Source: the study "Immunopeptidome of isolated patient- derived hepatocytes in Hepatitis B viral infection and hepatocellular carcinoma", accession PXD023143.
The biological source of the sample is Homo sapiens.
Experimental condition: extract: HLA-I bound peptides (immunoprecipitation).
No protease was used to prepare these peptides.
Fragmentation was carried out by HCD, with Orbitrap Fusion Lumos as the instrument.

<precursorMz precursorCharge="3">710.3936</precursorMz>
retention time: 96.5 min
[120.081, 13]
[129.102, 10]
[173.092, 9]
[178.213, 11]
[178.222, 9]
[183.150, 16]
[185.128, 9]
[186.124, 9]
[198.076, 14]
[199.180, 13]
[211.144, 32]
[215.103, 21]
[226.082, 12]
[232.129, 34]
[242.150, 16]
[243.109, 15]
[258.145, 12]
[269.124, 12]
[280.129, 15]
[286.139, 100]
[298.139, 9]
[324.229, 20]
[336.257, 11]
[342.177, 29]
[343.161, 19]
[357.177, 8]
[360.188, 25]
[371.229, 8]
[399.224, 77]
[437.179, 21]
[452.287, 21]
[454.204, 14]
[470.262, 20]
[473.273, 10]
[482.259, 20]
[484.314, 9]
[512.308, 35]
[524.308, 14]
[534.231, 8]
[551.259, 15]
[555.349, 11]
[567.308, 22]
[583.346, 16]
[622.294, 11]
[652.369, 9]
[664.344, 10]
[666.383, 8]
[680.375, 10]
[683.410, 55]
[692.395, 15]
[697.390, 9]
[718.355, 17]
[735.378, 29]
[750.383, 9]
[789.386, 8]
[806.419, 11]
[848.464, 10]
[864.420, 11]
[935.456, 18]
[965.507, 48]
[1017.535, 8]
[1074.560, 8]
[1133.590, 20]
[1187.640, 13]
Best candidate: DGILIAGGPGNPALAEPLIQNV
Est. probability: 99%
Chemical formula: C95H157N25O30; Precursor mass error: +2.9 ppm; Matched intensity: 63%; Cleavages seen: 11 of 21; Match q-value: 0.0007; Protein: Carbamoyl-phosphate synthase [ammonia], mitochondrial (CPS1, P31327); Organism: Homo sapiens; Order not fixed by the main ion series: D1-I3, P9-N11, P12-A13, L14-E16, P17-L18, N21-V22
Fragment annotation: {"183.150": "internal PL-CO", "185.128": "internal IA", "211.144": "internal PL", "215.103": "y2-NH3", "232.129": "y2", "242.150": "internal IQ", "243.109": "internal QN", "258.145": "a3", "269.124": "internal PGN", "280.129": "internal AEP-H2O", "286.139": "b3", "298.139": "internal AEP", "324.229": "internal PLI", "342.177": "y3-H2O", "343.161": "y3-NH3", "360.188": "y3", "371.229": "a4", "399.224": "b4", "452.287": "internal PLIQ", "473.273": "y4", "482.259": "internal PALAE", "484.314": "a5", "512.308": "b5", "555.349": "a6", "583.346": "b6", "666.383": "y6-NH3", "683.410": "y6", "697.390": "b8", "965.507": "b11", "1133.590": "b13"}